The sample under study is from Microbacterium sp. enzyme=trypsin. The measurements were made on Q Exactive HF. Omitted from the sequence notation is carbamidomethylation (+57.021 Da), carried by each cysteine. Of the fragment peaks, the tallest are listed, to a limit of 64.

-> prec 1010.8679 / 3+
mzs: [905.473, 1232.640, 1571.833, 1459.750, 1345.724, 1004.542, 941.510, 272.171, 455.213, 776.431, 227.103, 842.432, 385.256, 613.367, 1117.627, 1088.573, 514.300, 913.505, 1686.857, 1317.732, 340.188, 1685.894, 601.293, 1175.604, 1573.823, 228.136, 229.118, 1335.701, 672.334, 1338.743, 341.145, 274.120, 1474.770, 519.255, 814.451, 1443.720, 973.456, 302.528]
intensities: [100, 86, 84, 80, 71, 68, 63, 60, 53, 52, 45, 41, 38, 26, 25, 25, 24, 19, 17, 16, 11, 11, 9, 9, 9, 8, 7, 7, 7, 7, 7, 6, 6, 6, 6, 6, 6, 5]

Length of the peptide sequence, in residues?
27 residues.

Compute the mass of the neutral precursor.
3029.582 Da, i.e. (m/z − 1.00728) × 3.

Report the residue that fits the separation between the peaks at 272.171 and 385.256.
The two peaks differ by 113.085; this matches leucine or isoleucine (L/I), residue mass 113.084.

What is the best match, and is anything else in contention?
DRLSEAGLVFSGLNPELDLVEYVELPR, 99%

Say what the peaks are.
905.473 -> y7, 1232.640 -> b12, 1571.833 -> y13, 1459.750 -> b14, 1345.724 -> b13, 1004.542 -> y8, 941.510 -> b9, 272.171 -> y2, 455.213 -> internal-PELD, 776.431 -> y6, 227.103 -> internal-PE, 842.432 -> b8, 385.256 -> y3, 613.367 -> y5, 1117.627 -> y9, 1088.573 -> b10, 514.300 -> y4, 913.505 -> a9, 340.188 -> internal-PEL, 1685.894 -> y14, 601.293 -> b5, 1175.604 -> b11, 228.136 -> internal-LN, 229.118 -> internal-LD, 672.334 -> b6, 341.145 -> internal-NPE, 1474.770 -> y12

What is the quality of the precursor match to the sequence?
From the calculated m/z, 1010.8643, an error of +3.6 ppm follows.